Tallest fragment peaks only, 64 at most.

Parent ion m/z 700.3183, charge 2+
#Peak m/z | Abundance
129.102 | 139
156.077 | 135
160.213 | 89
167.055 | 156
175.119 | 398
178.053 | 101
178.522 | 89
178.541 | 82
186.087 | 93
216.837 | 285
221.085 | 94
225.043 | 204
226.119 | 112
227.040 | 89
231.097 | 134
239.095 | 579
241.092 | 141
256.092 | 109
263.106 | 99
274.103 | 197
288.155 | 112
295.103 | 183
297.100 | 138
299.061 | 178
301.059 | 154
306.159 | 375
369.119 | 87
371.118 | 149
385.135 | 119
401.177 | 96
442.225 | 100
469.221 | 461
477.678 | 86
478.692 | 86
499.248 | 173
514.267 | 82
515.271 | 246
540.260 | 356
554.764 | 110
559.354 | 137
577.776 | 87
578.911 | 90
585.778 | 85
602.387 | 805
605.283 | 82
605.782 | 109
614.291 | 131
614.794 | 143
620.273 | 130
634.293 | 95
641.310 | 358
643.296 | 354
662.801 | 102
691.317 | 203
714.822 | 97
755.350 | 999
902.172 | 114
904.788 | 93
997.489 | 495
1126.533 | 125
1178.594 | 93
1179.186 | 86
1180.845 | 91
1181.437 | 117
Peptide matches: {"GDTEK[GG]NTAYMR": 0.99}
Modifications: a diglycine remnant of ubiquitin on K5 | Share of listed intensity explained: 44% | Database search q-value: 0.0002 | Taxon: Phaffia rhodozyma | Neutral mass: 1398.622 Da | Order taken from the database: G1-D2
Explained peaks: 175.119 (y1); 231.097 (internal TE); 256.092 (b3-H2O); 274.103 (b3); 306.159 (y2); 385.135 (b4-H2O); 469.221 (y3); 499.248 (y7++); 540.260 (y4); 554.764 (y8-H2O++); 605.283 (y9-H2O++); 605.782 (y9-NH3++); 614.291 (y9++); 614.794 (y9++ M+1); 641.310 (y5); 662.801 (y10-H2O++); 691.317 (parent-H2O++); 755.350 (y6); 997.489 (y7); 1126.533 (y8)

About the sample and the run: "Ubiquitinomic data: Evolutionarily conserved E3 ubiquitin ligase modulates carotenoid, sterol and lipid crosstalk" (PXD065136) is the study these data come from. The biological material was derived from Phaffia rhodozyma. The sample: strain: CBS 6938; genotype: wild type; material: cells; time: 12 h culture; extract: K-ε-GG ubiquitin remnant peptide enrichment. Protein cleavage by trypsin. Acquired on Q Exactive HF-X with HCD.